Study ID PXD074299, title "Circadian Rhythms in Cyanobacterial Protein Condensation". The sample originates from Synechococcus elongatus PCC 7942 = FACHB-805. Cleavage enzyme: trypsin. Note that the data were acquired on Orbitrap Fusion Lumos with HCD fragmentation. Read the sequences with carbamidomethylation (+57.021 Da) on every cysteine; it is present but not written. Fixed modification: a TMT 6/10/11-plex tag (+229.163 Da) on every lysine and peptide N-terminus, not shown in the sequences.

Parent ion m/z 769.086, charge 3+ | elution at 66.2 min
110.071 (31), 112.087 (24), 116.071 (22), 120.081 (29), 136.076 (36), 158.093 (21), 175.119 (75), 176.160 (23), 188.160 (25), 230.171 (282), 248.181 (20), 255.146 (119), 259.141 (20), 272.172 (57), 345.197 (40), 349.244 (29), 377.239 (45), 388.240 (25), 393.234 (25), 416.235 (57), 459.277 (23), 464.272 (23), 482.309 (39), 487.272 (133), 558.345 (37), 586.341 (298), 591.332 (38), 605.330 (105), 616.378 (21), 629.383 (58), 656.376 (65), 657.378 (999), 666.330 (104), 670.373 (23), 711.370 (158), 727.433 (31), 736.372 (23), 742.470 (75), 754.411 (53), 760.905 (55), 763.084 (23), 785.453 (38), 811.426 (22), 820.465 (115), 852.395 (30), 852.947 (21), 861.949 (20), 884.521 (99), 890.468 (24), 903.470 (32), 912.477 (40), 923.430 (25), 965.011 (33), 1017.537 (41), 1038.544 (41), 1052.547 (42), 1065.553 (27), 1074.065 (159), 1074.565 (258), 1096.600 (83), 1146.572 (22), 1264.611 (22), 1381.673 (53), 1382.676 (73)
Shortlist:
1. FSSN[Deamidated]GEKPDVTTTPIPR [0.98]
Intensity explained: 39%
Bond coverage: 12 of 16
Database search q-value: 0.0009
Order not shown by the fragments: S3-N4, G5-E6, P8-D9, P14-I15
Labelled peaks:
110.071 31 ?
112.087 24 R-NH3 immonium
116.071 22 ?
120.081 29 F immonium
136.076 36 ?
158.093 21 y1-NH3
175.119 75 y1
176.160 23 ?
188.160 25 ?
230.171 282 tag ion
248.181 20 ?
255.146 119 y2-NH3
259.141 20 ?
272.172 57 y2
345.197 40 ?
349.244 29 a1
377.239 45 b1
388.240 25 ?
393.234 25 y7++
416.235 57 ?
459.277 23 ?
464.272 23 b2
482.309 39 y4
487.272 133 ?
558.345 37 ?
586.341 298 ?
591.332 38 ?
605.330 105 b7++
616.378 21 ?
629.383 58 ?
656.376 65 ?
657.378 999 ?
666.330 104 b4
670.373 23 ?
711.370 158 b9++
727.433 31 y11++
736.372 23 ?
742.470 75 ?
754.411 53 ?
760.905 55 b10++
763.084 23 prec-H2O+++
785.453 38 y7
811.426 22 b11++
820.465 115 y13++
852.395 30 b6
852.947 21 b12-H2O++
861.949 20 b12++
884.521 99 y8
890.468 24 ?
903.470 32 b13-H2O++
912.477 40 b13++
923.430 25 ?
965.011 33 y16++
1017.537 41 b15++
1038.544 41 ?
1052.547 42 ?
1065.553 27 ?
1074.065 159 ?
1074.565 258 ?
1096.600 83 y10
1146.572 22 ?
1264.611 22 ?
1381.673 53 ?
1382.676 73 ?